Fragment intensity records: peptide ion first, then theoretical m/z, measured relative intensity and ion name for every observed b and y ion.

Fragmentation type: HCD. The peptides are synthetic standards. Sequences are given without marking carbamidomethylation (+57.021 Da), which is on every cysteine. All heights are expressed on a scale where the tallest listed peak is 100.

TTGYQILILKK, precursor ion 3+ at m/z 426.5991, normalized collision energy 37
147.113	43	y1
203.103	35	b2
251.192	2	y4++
260.124	13	b3
275.208	100	y2
307.734	3	y5++
388.292	79	y3
423.187	17	b4
428.305	1	y7++
501.376	66	y4
509.837	1	y8++
538.347	1	y9++
551.246	11	b5
614.460	53	y5
664.330	2	b6
727.544	24	y6
855.603	10	y7
1075.687	1	y9

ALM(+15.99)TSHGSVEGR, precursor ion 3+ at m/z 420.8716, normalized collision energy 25
185.128	13	b2
232.140	6	y2
332.164	2	b3
361.183	3	y3
371.186	9	y7++
414.702	7	y8++
460.251	2	y4
465.225	20	y9++
538.743	100	y10++
547.283	3	y5
595.285	10	y11++
604.305	12	y6
741.364	4	y7
828.396	2	y8

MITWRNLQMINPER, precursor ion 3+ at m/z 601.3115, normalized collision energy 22
245.132	18	b2
346.180	4	b3
401.214	7	y3
458.247	2	b7++
515.257	12	y4
522.276	9	b8++
587.797	5	b9++
628.341	9	y5
635.838	4	y10++
728.878	11	y11++
759.382	12	y6
779.401	100	y12++
802.403	2	b6
835.943	11	y13++
887.440	4	y7
915.487	4	b7
1043.546	4	b8
1174.586	4	b9

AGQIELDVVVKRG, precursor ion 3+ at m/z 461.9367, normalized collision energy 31
129.066	45	b2
230.156	4	y4++
232.140	8	y2
257.124	48	b3
279.690	13	y5++
329.224	33	y6++
360.235	24	y3
370.208	4	b4
386.737	27	y7++
443.279	63	y8++
459.304	63	y4
507.801	100	y9++
558.372	66	y5
564.343	92	y10++
628.372	6	y11++
656.883	23	y12++
657.441	25	y6
727.362	2	b7
772.468	49	y7
885.552	33	y8
1014.594	16	y9
1127.678	3	y10

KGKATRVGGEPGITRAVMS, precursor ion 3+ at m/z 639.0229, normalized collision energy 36
106.050	13	y1
186.124	12	b2
237.090	7	y2
314.219	3	b3
321.706	2	b6++
428.262	2	b9++
466.255	15	y9++
492.783	13	b10++
541.309	2	b11++
563.297	2	y5
569.820	3	b12++
626.362	5	b13++
664.345	12	y6
715.383	3	y14++
765.906	12	y15++
777.429	5	y7
790.455	2	b16++
801.425	38	y16++
834.450	13	y8
839.989	3	b17++
865.473	25	y17++
893.983	100	y18++
931.503	23	y9
984.559	7	b10
1273.657	2	y13

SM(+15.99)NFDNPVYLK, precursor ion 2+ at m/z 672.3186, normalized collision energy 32
147.113	56	y1
235.075	100	b2
260.197	54	y2
349.118	38	b3
423.260	76	y3
496.186	11	b4
498.263	3	y8++
522.329	7	y4
611.213	5	b5
619.381	72	y5
628.803	4	y10++
725.256	9	b6
733.424	39	y6
848.451	62	y7
921.377	4	b8
995.520	39	y8
1084.440	2	b9
1109.563	89	y9

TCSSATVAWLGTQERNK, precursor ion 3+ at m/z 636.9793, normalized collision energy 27
147.113	4	y1
261.156	2	y2
262.086	22	b2
349.118	3	b3
416.717	2	y7++
417.257	1	y3
473.259	2	y8++
566.299	3	y9++
601.817	6	y10++
651.352	7	y11++
674.358	1	y5
701.875	12	y12++
737.394	11	y13++
775.406	2	y6
778.340	1	b8
780.910	24	y14++
824.426	100	y15++
832.427	13	y7
904.441	7	y16++
945.511	7	y8
1131.591	4	y9
1202.628	4	y10

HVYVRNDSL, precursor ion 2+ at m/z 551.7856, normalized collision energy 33
110.071	55	immonium H
132.102	1	y1
219.134	1	y2
237.135	45	b2
400.198	3	b3
442.722	11	b7++
486.238	4	b8++
499.266	1	b4
604.305	4	y5
703.373	10	y6
866.437	100	y7
965.505	42	y8

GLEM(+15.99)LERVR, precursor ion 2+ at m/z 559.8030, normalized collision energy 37
171.113	61	b2
175.119	79	y1
274.187	17	y2
300.155	26	b3
336.711	10	y5++
410.229	8	y6++
430.288	19	y3
447.191	5	b4
474.750	6	y7++
559.331	100	y4
672.415	9	y5
845.419	6	b7
944.487	3	b8

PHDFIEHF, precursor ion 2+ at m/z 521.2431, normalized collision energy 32
166.086	27	y1
235.119	65	b2
303.145	50	y2
350.146	16	b3
432.188	10	y3
438.704	10	b7++
472.717	100	y7++
497.214	16	b4
610.298	11	b5
692.340	18	y5
739.341	31	b6
807.367	42	y6
876.400	8	b7
944.426	16	y7

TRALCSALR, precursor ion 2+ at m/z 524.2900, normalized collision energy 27
175.119	100	y1
258.156	23	b2
288.203	5	y2
329.193	7	b3
345.174	6	b6++
359.240	4	y3
380.692	10	b7++
442.277	4	b4
446.272	14	y4
473.766	12	y8++
602.308	9	b5
606.303	32	y5
689.340	12	b6
719.387	28	y6
760.377	54	b7
790.424	94	y7
873.461	73	b8

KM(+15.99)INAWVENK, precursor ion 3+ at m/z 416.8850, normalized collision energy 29
147.113	48	y1
245.137	4	y4++
261.156	67	y2
389.222	6	b3
390.198	33	y3
489.267	100	y4
503.265	20	b4
574.302	54	b5
675.346	18	y5
760.381	6	b6

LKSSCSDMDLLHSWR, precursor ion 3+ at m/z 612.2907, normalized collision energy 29
175.119	14	y1
242.186	27	b2
293.148	24	y4++
349.690	9	y5++
361.198	5	y2
406.232	13	y6++
448.230	43	y3
529.266	9	y8++
585.289	62	y4
630.296	11	y10++
698.373	25	y5
710.311	21	y11++
753.827	21	y12++
778.340	4	b7
797.343	100	y13++
811.457	14	y6
861.390	5	y14++
926.484	14	y7
1024.407	17	b9
1057.525	11	y8
1137.491	10	b10
1172.552	4	y9
1250.576	4	b11
1259.584	11	y10